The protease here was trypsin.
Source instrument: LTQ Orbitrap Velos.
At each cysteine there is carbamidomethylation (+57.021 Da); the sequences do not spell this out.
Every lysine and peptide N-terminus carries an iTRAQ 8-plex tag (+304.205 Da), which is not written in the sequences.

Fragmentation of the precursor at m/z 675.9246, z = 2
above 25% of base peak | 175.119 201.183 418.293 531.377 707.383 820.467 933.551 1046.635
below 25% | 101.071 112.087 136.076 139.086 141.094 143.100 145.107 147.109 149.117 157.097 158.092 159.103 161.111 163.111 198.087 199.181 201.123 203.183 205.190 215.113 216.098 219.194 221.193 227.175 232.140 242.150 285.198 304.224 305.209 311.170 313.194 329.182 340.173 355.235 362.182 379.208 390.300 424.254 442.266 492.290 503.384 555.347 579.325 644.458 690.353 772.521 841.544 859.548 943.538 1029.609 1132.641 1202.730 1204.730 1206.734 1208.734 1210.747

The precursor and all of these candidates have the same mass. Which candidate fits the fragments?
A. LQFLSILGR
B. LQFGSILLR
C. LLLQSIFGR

LLLQSIFGR, candidate C.

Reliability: confident
Fragment ions:
imm(Q)	101.071
imm(R-NH3)	112.087
y_1-NH3	158.092
y_1	175.119
int(QS-H2O)	198.087
int(LL-CO)	199.181
int(SI)	201.123
y_2-NH3	215.113
int(QS)	216.098
int(LL)	227.175
y_2	232.140
int(LQ)	242.150
int(LQS-H2O)	311.170
int(LQS)	329.182
int(LLQ)	355.235
y_3-NH3	362.182
y_3	379.208
a_1	390.300
b_1	418.293
int(LLQS)	442.266
y_4	492.290
a_2	503.384
b_2	531.377
y_5	579.325
b_3	644.458
y_6-NH3	690.353
y_6	707.383
b_4	772.521
y_7	820.467
b_5-H2O	841.544
b_5	859.548
y_8	933.551